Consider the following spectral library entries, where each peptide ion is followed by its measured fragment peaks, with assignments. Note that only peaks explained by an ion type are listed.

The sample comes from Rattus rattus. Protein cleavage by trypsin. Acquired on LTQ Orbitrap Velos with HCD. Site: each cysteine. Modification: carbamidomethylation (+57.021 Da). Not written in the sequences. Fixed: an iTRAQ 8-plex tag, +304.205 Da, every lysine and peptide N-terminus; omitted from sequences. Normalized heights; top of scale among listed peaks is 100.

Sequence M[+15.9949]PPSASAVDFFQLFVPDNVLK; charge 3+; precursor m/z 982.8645
1176.58   9 "b9"
1112.59   3 "b9-CH4SO"
1061.56   2 "b8"
989.59   11 "y6"
962.49   13 "b7"
944.47   2 "b7-H2O"
898.50   2 "b7-CH4SO"
891.46   5 "b6"
873.44   9 "b6-H2O"
804.42   7 "b5"
777.51   6 "y4"
733.39   2 "b4"
663.46   2 "y3"
564.40   12 "y2"
549.29   2 "b2"
511.24   4 "int(PPSASA)"
452.24   100 "b1"
451.31   24 "y1"
440.21   5 "int(PPSAS)"
426.20   10 "int(VPDN)"
389.22   4 "int(FQL)"
373.17   3 "int(SAVD)"
353.18   4 "int(PPSA)"
329.14   2 "int(DNV)"
327.13   19 "int(PDN)"
305.21   5 "whole tag"
286.14   3 "int(AVD)"
282.14   3 "int(PPS)"
101.07   4 "immonium Q"
Estimated confidence: 0.99

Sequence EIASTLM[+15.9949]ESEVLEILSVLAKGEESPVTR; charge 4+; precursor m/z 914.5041
1196.63   8 "b8 isotope"
1195.60   23 "b8"
1073.64   22 "y17²⁺ isotope"
1073.13   15 "y17²⁺"
1066.58   34 "b7"
1016.59   26 "y16²⁺"
952.06   22 "y15²⁺"
919.54   89 "b6"
901.53   37 "b6-H2O"
895.52   52 "y14²⁺"
874.43   100 "y8"
838.97   51 "y13²⁺"
817.41   16 "y7"
806.46   53 "b5"
795.46   26 "y12²⁺"
788.44   55 "b5-H2O"
745.92   44 "y11²⁺"
705.41   33 "b4"
689.38   41 "y10²⁺"
688.36   16 "y6"
687.39   12 "b4-H2O"
653.87   23 "y9²⁺"
618.37   82 "b3"
559.32   48 "y5"
547.34   68 "b2"
472.29   19 "y4"
434.25   74 "b1"
390.17   11 "int(LM[+15.9949]E)"
356.22   19 "int(LEI)"
342.20   13 "int(EVL)"
316.15   15 "int(SEV)"
305.21   24 "whole tag"
175.12   28 "y1"
102.06   10 "immonium E"
Estimated confidence: 0.99

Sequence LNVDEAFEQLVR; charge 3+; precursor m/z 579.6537
1350.68   3 "b9"
1222.62   4 "b8"
1093.58   9 "b7"
991.52   7 "y8"
973.51   4 "y8-H2O"
946.51   29 "b6"
875.48   25 "b5"
862.48   15 "y7"
847.48   4 "a5"
791.44   31 "y6"
746.43   38 "b4"
729.41   5 "b4-NH3"
644.37   34 "y5"
631.41   17 "b3"
626.36   8 "y5-H2O"
603.41   6 "a3"
532.34   100 "b2"
518.27   2 "int(FEQL)"
515.33   29 "y4"
504.34   12 "a2"
498.30   10 "y4-NH3"
497.32   5 "y4-H2O"
418.29   67 "b1"
405.18   17 "int(FEQ)"
390.30   8 "a1"
387.27   13 "y3"
371.19   5 "int(EQL)"
370.24   5 "y3-NH3"
353.18   7 "int(EQL-H2O)"
348.15   4 "int(EAF)"
330.14   2 "int(EAF-H2O)"
316.11   7 "int(DEA)"
305.21   16 "whole tag"
277.12   18 "int(FE)"
274.19   18 "y2"
258.11   14 "int(EQ)"
257.16   12 "y2-NH3"
249.12   12 "int(FE-CO)"
245.08   20 "int(DE)"
242.15   6 "int(QL)"
240.10   15 "int(EQ-H2O)"
219.11   6 "int(AF)"
217.08   6 "int(DE-CO)"
215.10   8 "int(VD)"
214.16   7 "int(QL-CO)"
214.12   4 "int(NV)"
213.16   4 "int(LV)"
201.09   3 "int(EA)"
191.12   9 "int(AF-CO)"
186.12   7 "int(NV-CO)"
185.16   5 "int(LV-CO)"
175.12   60 "y1"
173.09   2 "int(EA-CO)"
158.09   9 "y1-NH3"
112.09   3 "immonium R-NH3"
102.05   24 "immonium E"
101.07   10 "immonium Q"
Estimated confidence: 0.99

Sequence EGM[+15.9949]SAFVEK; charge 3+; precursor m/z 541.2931
943.45   14 "b6"
915.46   8 "a6"
879.45   9 "b6-CH4SO"
826.50   10 "y4"
796.38   37 "b5"
778.37   12 "b5-H2O"
768.39   16 "a5"
732.38   24 "b5-CH4SO"
725.34   43 "b4"
707.33   49 "b4-H2O"
697.35   13 "a4"
679.43   21 "y3"
661.34   26 "b4-CH4SO"
638.31   41 "b3"
580.36   54 "y2"
574.31   24 "b3-CH4SO"
562.35   26 "y2-H2O"
491.27   100 "b2"
473.26   15 "b2-H2O"
451.32   62 "y1"
434.25   89 "b1"
406.26   8 "a1"
305.21   17 "whole tag"
102.06   7 "immonium E"
Estimated confidence: 0.99

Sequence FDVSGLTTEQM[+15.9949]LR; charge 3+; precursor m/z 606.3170
1087.58   2 "y10-CH4SO"
1000.54   3 "y9-CH4SO"
943.52   2 "y8-CH4SO"
923.51   2 "b6"
894.43   3 "y7"
830.44   23 "y7-CH4SO"
810.43   21 "b5"
793.39   4 "y6"
792.42   9 "b5-H2O"
782.44   2 "a5"
753.41   7 "b4"
735.39   5 "b4-H2O"
729.39   22 "y6-CH4SO"
692.34   6 "y5"
666.37   12 "b3"
638.38   5 "a3"
628.34   18 "y5-CH4SO"
567.31   100 "b2"
563.30   7 "y4"
499.30   22 "y4-CH4SO"
452.28   28 "b1"
435.24   4 "y3"
424.28   8 "a1"
371.24   6 "y3-CH4SO"
359.16   2 "int(TEQ)"
341.15   3 "int(TEQ-H2O)"
305.21   6 "whole tag"
288.20   9 "y2"
272.16   2 "int(GLT)"
271.18   3 "y2-NH3"
258.11   2 "int(EQ)"
254.15   2 "int(GLT-H2O)"
240.10   3 "int(EQ-H2O)"
231.10   3 "int(TE)"
215.14   3 "int(LT)"
203.10   7 "int(TT)"
197.13   2 "int(LT-H2O)"
187.11   5 "int(VS)"
185.09   8 "int(TT-H2O)"
175.12   22 "y1"
169.10   2 "int(VS-H2O)"
158.09   5 "y1-NH3"
112.09   2 "immonium R-NH3"
101.07   3 "immonium Q"
Estimated confidence: 0.99